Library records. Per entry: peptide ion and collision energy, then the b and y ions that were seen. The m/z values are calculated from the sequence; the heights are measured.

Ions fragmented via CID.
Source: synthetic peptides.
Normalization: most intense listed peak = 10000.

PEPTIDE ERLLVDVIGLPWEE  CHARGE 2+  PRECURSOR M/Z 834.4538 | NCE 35
413.245 | 700 = b7 2+
463.182 | 200 = y3
512.319 | 200 = b4
560.235 | 8398 = y4
603.366 | 100 = b11 2+
611.388 | 1000 = b5
673.319 | 500 = y5
696.406 | 500 = b12 2+
726.414 | 400 = b6
730.341 | 1300 = y6
760.927 | 2400 = b13 2+
769.932 | 600 = y13 2+
825.483 | 800 = b7
843.425 | 400 = y7
938.567 | 2900 = b8
942.493 | 300 = y8
995.588 | 500 = b9
1057.520 | 600 = y9
1108.672 | 10000 = b10
1156.589 | 300 = y10
1391.805 | 400 = b12

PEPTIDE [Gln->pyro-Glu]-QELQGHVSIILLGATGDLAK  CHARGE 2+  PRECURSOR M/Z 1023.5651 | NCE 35
331.234 | 400 = y3
354.166 | 300 = b3
446.261 | 100 = y4
482.225 | 300 = b4
503.282 | 800 = y5
536.324 | 200 = y11 2+
539.246 | 700 = b5
544.790 | 200 = b10 2+
592.866 | 200 = y12 2+
601.332 | 300 = b11 2+
604.330 | 1400 = y6
657.874 | 400 = b12 2+
675.367 | 800 = y7
676.305 | 5898 = b6
686.385 | 300 = b13 2+
721.904 | 400 = b14 2+
732.389 | 6499 = y8
754.446 | 500 = y15 2+
772.428 | 500 = b15 2+
775.373 | 5601 = b7
782.956 | 700 = y16 2+
800.938 | 300 = b16 2+
845.473 | 4199 = y9
846.986 | 1700 = y17 2+
858.452 | 300 = b17 2+
862.405 | 2100 = b8
903.528 | 1500 = y18 2+
914.994 | 400 = b18 2+
950.512 | 400 = b19 2+
958.557 | 7300 = y10
968.049 | 500 = y19 2+
975.489 | 2300 = b9
1071.641 | 5098 = y11
1088.573 | 5200 = b10
1184.725 | 2200 = y12
1201.658 | 5098 = b11
1271.757 | 10000 = y13
1314.742 | 3899 = b12
1370.825 | 3899 = y14
1371.763 | 2500 = b13
1442.800 | 1400 = b14
1507.884 | 500 = y15
1543.848 | 500 = b15
1564.906 | 600 = y16
1715.896 | 1200 = b17
1828.980 | 300 = b18
1900.017 | 600 = b19

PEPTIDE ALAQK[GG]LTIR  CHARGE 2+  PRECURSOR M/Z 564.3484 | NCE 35
175.119 | 500 = y1
185.128 | 600 = b2
256.166 | 500 = b3
288.203 | 1200 = y2
372.740 | 100 = y5 2+
384.224 | 400 = b4
389.251 | 3000 = y3
436.769 | 1200 = y6 2+
472.288 | 10000 = y7 2+
502.335 | 2800 = y4
528.830 | 900 = y8 2+
626.362 | 1300 = b5
739.446 | 1801 = b6
744.473 | 2700 = y5
840.494 | 1000 = b7
872.531 | 1200 = y6
943.568 | 1700 = y7
953.578 | 1300 = b8

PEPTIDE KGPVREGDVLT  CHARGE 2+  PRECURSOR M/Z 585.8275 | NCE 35
233.150 | 200 = y2
420.222 | 2400 = b8 2+
447.245 | 200 = y4
469.756 | 2200 = b9 2+
493.269 | 300 = y9 2+
504.266 | 600 = y5
521.780 | 300 = y10 2+
526.298 | 10000 = b10 2+
538.346 | 500 = b5
667.389 | 300 = b6
724.410 | 100 = b7
789.410 | 300 = y7
839.437 | 1100 = b8
938.505 | 900 = b9
985.531 | 700 = y9
1042.553 | 2500 = y10
1051.589 | 300 = b10

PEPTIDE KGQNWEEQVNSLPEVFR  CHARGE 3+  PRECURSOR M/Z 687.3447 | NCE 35
322.187 | 300 = y2
324.179 | 1600 = y5 2+
372.177 | 100 = b6 2+
380.721 | 300 = y6 2+
421.256 | 300 = y3
428.225 | 300 = b4
436.698 | 200 = b7 2+
481.259 | 400 = y8 2+
500.728 | 1100 = b8 2+
530.793 | 300 = y9 2+
550.298 | 2600 = y4
594.822 | 200 = y10 2+
607.283 | 1400 = b10 2+
614.305 | 800 = b5
647.351 | 10000 = y5
650.799 | 2600 = b11 2+
659.344 | 1000 = y11 2+
707.341 | 3601 = b12 2+
743.347 | 400 = b6
755.868 | 200 = b13 2+
760.435 | 1200 = y6
816.904 | 300 = y13 2+
820.389 | 400 = b14 2+
847.467 | 1100 = y7
869.923 | 700 = b15 2+
872.390 | 800 = b7
937.955 | 100 = y15 2+
943.458 | 1000 = b16 2+
961.510 | 1600 = y8
966.466 | 300 = y16 2+
1000.448 | 1000 = b8
1060.579 | 200 = y9
1099.517 | 800 = b9
1413.676 | 200 = b12

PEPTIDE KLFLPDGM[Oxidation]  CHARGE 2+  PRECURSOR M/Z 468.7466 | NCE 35
166.053 | 200 = y1
223.075 | 400 = y2
242.186 | 300 = b2
338.102 | 300 = y3
357.713 | 100 = b6 2+
389.255 | 1500 = b3
435.154 | 8501 = y4
502.339 | 10000 = b4
548.238 | 1500 = y5
599.392 | 200 = b5
695.307 | 600 = y6
714.419 | 400 = b6
771.440 | 500 = b7

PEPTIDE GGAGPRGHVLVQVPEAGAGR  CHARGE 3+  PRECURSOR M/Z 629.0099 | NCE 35
329.169 | 1000 = y7 2+
345.675 | 200 = b8 2+
360.199 | 300 = y4
378.704 | 200 = y8 2+
395.209 | 800 = b9 2+
431.236 | 600 = y5
442.733 | 100 = y9 2+
451.751 | 2800 = b10 2+
492.267 | 300 = y10 2+
501.286 | 2100 = b11 2+
560.279 | 300 = y6
565.315 | 4399 = b12 2+
598.343 | 200 = y12 2+
614.849 | 8101 = b13 2+
657.331 | 10000 = y7
690.343 | 400 = b8
727.897 | 200 = b15 2+
756.400 | 1500 = y8
763.415 | 300 = b16 2+
789.411 | 500 = b9
884.458 | 1400 = y9
885.990 | 700 = y18 2+
902.495 | 500 = b10
983.527 | 600 = y10
1001.564 | 400 = b11
1228.691 | 400 = b13

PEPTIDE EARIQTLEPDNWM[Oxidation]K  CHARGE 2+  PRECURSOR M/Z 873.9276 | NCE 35
294.148 | 714 = y2
357.188 | 714 = b3
470.272 | 357 = b4
480.228 | 714 = y3
524.742 | 1428 = y8 2+
594.270 | 3215 = y4
598.331 | 1071 = b5
634.318 | 357 = b11 2+
639.295 | 714 = y10 2+
695.837 | 1786 = y11 2+
699.378 | 714 = b6
709.297 | 1071 = y5
727.357 | 1071 = b12 2+
773.888 | 714 = y12 2+
800.875 | 1428 = b13 2+
806.350 | 5713 = y6
809.406 | 5713 = y13 2+
812.462 | 2856 = b7
935.393 | 714 = y7
941.505 | 10000 = b8
1153.585 | 6069 = b10
1267.628 | 714 = b11
1453.707 | 1428 = b12
1600.742 | 714 = b13

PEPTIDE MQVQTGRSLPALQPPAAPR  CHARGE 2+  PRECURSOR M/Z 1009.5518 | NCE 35
359.175 | 189 = b3
414.246 | 189 = y4
487.233 | 189 = b4
511.299 | 189 = y5
549.790 | 378 = b10 2+
585.308 | 189 = b11 2+
608.352 | 7168 = y6
609.354 | 566 = y12 2+
645.302 | 378 = b6
687.404 | 755 = y13 2+
705.880 | 378 = b13 2+
715.915 | 1510 = y14 2+
736.410 | 755 = y7
754.406 | 378 = b14 2+
766.439 | 1321 = y15 2+
801.404 | 1698 = b7
802.932 | 189 = b15 2+
830.468 | 755 = y16 2+
838.451 | 566 = b16 2+
849.494 | 1698 = y8
873.970 | 1132 = b17 2+
880.002 | 1321 = y17 2+
888.436 | 1698 = b8
920.531 | 944 = y9
922.496 | 944 = b18 2+
944.032 | 2075 = y18 2+
1001.520 | 5093 = b9
1017.584 | 5850 = y10
1098.572 | 566 = b10
1130.668 | 3020 = y11
1169.609 | 1132 = b11
1217.700 | 3584 = y12
1282.694 | 1887 = b12
1410.752 | 10000 = b13
1430.823 | 566 = y14
1507.805 | 189 = b14
1531.870 | 378 = y15
1675.895 | 755 = b16
1746.932 | 1510 = b17
1843.985 | 944 = b18

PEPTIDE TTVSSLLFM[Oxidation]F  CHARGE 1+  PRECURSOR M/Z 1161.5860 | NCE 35
460.190 | 900 = y3
573.274 | 2300 = y4
589.319 | 600 = b6
686.358 | 1500 = y5
702.403 | 3101 = b7
773.390 | 1000 = y6
849.472 | 3601 = b8
860.422 | 1300 = y7
959.491 | 200 = y8
996.507 | 10000 = b9

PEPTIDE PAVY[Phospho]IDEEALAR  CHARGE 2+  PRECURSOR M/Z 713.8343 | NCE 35
246.156 | 1100 = y2
268.166 | 1400 = b3
344.685 | 100 = y6 2+
359.240 | 2100 = y3
430.277 | 3799 = y4
511.195 | 5801 = b4
559.320 | 3799 = y5
580.255 | 300 = y9 2+
624.279 | 4099 = b5
629.789 | 8501 = y10 2+
665.308 | 2400 = y11 2+
688.362 | 7002 = y6
739.306 | 3401 = b6
803.389 | 10000 = y7
868.349 | 1300 = b7
916.473 | 9199 = y8
997.391 | 1400 = b8
1068.429 | 1801 = b9
1159.503 | 10000 = y9
1181.513 | 1500 = b10
1252.550 | 900 = b11
1258.572 | 5601 = y10
1329.609 | 1100 = y11

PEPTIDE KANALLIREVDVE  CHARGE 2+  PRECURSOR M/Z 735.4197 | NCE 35
247.129 | 200 = y2
314.182 | 100 = b3
385.219 | 200 = b4
440.790 | 100 = b8 2+
461.224 | 100 = y4
498.303 | 600 = b5
505.311 | 500 = b9 2+
554.846 | 1500 = b10 2+
590.267 | 100 = y5
611.388 | 1100 = b6
612.359 | 10000 = b11 2+
661.893 | 7700 = b12 2+
671.372 | 400 = y12 2+
724.472 | 600 = b7
746.368 | 1500 = y6
859.452 | 1600 = y7
880.573 | 500 = b8
972.536 | 1899 = y8
1009.615 | 400 = b9
1085.620 | 1000 = y9
1108.684 | 700 = b10
1156.657 | 500 = y10
1223.711 | 600 = b11
1270.700 | 700 = y11
1322.779 | 100 = b12
1341.737 | 900 = y12

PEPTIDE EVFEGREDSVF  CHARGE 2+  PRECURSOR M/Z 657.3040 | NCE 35
229.118 | 595 = b2
265.155 | 1071 = y2
352.187 | 238 = y3
359.680 | 119 = b6 2+
376.187 | 595 = b3
481.714 | 238 = b8 2+
505.229 | 595 = b4
525.230 | 5000 = b9 2+
543.249 | 7021 = y9 2+
574.765 | 10000 = b10 2+
592.783 | 119 = y10 2+
596.256 | 238 = y5
718.352 | 714 = b6
752.357 | 357 = y6
809.379 | 3809 = y7
847.394 | 476 = b7
938.421 | 2142 = y8
962.421 | 1071 = b8
1049.453 | 4644 = b9
1085.490 | 3452 = y9
1148.522 | 5239 = b10